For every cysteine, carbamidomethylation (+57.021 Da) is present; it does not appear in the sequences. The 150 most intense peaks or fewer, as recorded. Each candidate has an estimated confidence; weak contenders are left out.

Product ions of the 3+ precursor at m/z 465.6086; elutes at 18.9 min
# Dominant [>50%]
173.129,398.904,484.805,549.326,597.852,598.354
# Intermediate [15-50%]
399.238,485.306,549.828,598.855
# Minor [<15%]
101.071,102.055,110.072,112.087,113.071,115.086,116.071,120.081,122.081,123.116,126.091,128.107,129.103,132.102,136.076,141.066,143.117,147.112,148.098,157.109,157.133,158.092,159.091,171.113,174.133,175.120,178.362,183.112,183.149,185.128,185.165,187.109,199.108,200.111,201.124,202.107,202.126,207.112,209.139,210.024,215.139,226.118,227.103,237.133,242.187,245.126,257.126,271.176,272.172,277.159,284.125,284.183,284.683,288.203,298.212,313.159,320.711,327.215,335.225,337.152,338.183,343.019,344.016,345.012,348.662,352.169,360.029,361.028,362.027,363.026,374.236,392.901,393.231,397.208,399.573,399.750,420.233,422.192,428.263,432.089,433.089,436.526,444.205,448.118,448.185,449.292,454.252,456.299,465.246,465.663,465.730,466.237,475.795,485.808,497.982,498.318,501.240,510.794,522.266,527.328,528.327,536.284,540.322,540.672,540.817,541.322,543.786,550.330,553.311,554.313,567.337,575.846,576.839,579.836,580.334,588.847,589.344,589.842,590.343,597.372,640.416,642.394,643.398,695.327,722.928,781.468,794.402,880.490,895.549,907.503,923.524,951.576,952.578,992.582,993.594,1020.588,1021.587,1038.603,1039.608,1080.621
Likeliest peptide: SLPEGIRPGTVLR (very high)
PTMs: none
Formula: C61H107N19O18
Precursor mass error: -0.1 ppm
Intensity explained: 83%
Cleavages seen: 8 of 12
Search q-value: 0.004
From protein: Galectin-7 (LGALS7, P47929)
Termini: one end was not made by the enzyme
Order taken from the database: S1-L2, G5-I6, P8-G9, T10-V11
Assigned peaks: 175.120 [y1], 288.203 [y2], 642.394 [y6], 399.750 [y7++], 484.805 [y9++], 549.326 [y10++], 597.852 [y11++], 398.904 [y11+++], 201.124 [b2], 907.503 [b9], 454.252 [b9++], 554.313 [b11++], 157.109 [y1-H2O], 158.092 [y1-NH3], 271.176 [y2-NH3], 527.328 [y5-H2O], 781.468 [y7-NH3], 951.576 [y9-NH3], 475.795 [y9-H2O++], 1080.621 [y10-NH3], 540.322 [y10-H2O++], 588.847 [y11-H2O++], 589.344 [y11-NH3++], 183.112 [b2-H2O], 173.129 [a2], 143.117 [internal-GI-CO], 171.113 [internal-GI], 199.108 [internal-PE-CO], 227.103 [internal-PE], 284.125 [internal-PEG], 327.215 [internal-GIR], 397.208 [internal-LPEG], 553.311 [internal-PEGIR], 102.055 [imm. E], 112.087 [imm. R-NH3], 174.133 [a2 M+1], 200.111 [internal-PE-CO M+1], 202.126 [b2 M+1], 399.238 [y11+++ M+1], 399.573 [y11+++ M+2], 485.306 [y9++ M+1], 485.808 [y9++ M+2], 528.327 [y5-H2O M+1], 549.828 [y10++ M+1], 550.330 [y10++ M+2], 589.842 [y11-NH3++ M+1], 590.343 [y11-NH3++ M+2], 598.354 [y11++ M+1], 598.855 [y11++ M+2], 643.398 [y6 M+1], 952.578 [y9-NH3 M+1]

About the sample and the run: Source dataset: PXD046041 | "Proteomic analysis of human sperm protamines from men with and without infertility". Source species: Homo sapiens. Digestion was done with trypsin. Spectrometer: Orbitrap Fusion Lumos.